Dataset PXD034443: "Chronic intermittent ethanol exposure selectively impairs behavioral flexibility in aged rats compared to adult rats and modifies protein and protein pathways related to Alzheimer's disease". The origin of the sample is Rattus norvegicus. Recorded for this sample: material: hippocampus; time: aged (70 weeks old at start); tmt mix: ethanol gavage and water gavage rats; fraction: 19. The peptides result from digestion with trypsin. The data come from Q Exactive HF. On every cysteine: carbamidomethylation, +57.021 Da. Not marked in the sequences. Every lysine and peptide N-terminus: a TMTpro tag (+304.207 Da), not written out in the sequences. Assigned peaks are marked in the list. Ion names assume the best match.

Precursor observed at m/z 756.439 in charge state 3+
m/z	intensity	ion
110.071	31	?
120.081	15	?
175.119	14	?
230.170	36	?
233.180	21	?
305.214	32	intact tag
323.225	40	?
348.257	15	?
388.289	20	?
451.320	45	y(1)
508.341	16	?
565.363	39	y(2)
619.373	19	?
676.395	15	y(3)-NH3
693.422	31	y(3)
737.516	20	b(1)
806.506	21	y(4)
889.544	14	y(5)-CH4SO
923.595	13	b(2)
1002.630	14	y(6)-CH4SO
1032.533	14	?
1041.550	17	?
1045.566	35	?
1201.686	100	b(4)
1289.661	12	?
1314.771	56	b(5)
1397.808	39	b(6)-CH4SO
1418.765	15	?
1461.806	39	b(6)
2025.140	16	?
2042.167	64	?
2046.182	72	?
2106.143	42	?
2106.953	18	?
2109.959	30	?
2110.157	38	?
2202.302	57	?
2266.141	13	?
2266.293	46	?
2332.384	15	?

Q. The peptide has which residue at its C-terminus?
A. Lysine, K.

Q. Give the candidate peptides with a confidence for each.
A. KWYDLM(ox)IQNK
Estimated confidence: 0.99

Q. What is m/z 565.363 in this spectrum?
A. For m/z 565.363, the assignment is y(2): the last 2 residues (NK), charge 1+.

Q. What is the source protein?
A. Succinate-semialdehyde dehydrogenase, mitochondrial (Aldh5a1, P51650), residues 114 to 123.

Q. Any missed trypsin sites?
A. 1, located after K1.

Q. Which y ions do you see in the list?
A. y1, y2, y3 and y4.